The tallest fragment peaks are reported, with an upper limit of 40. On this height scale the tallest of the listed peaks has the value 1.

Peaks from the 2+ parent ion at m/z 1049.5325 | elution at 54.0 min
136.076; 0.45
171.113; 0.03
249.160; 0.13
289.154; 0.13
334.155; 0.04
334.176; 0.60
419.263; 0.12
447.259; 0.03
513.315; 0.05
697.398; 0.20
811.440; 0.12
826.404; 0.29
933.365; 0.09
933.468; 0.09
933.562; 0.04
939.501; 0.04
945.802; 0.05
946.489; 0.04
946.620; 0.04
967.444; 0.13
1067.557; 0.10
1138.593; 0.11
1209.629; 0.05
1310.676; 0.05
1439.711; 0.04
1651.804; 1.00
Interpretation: VAYIPDETAAQQNPSPQLR, probability 99%
PTMs: none; Calculated mass: 2097.0491 Da; Mass error: +0.7 ppm; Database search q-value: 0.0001; From protein: Insulin-like growth factor 2 mRNA-binding protein 3 (Igf2bp3, Q9CPN8); Position in protein: 151-169; Protein's organism: Mus musculus; Measured neutral mass: 2097.050 Da; Residues the ladder does not order: V1-A2, P5-D6, P14-S15, P16-R19
Identified fragments:
immonium Y	136.076
b2	171.113
b3	334.176
a4	419.263
b4	447.259
y4	513.315
y6	697.398
y7	811.440
y15++	826.404
y8	939.501
y9	1067.557
y10	1138.593
y11	1209.629
y12	1310.676
y13	1439.711
y15	1651.804

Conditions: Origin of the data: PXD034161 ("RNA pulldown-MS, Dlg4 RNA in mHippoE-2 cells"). The sample under study is from Mus musculus. The proteins had been digested by trypsin. Data acquired on Q Exactive HF.